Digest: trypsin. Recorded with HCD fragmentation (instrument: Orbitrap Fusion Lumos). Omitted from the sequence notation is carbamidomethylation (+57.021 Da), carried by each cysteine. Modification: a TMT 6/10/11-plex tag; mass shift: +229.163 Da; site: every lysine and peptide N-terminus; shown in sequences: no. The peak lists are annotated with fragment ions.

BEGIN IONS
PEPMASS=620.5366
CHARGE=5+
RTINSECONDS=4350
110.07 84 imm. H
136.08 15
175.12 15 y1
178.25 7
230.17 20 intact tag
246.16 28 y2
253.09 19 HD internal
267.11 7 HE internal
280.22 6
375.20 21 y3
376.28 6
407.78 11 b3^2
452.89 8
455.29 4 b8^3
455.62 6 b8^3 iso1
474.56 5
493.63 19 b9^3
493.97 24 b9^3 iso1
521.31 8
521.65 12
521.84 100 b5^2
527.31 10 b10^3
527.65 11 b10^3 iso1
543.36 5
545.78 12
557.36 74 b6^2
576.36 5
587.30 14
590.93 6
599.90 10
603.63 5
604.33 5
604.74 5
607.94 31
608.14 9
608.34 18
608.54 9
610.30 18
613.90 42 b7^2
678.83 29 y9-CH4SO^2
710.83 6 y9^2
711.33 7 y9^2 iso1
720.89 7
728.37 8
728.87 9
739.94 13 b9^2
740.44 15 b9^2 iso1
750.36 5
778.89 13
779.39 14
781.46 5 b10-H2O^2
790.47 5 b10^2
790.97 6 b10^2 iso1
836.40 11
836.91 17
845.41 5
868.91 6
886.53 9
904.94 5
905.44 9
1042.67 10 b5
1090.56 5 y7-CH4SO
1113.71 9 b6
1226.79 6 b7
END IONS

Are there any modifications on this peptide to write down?
Yes, the peptide has oxidation on M14.

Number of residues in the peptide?
The peptide has 20 residues.

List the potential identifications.
KLNLDAIHDTVHEM[+15.9949]CKDEAR
Assignment confidence: confident

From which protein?
Rubrerythrin (Dhaf_4567, B8FWS0), residues 148 to 167.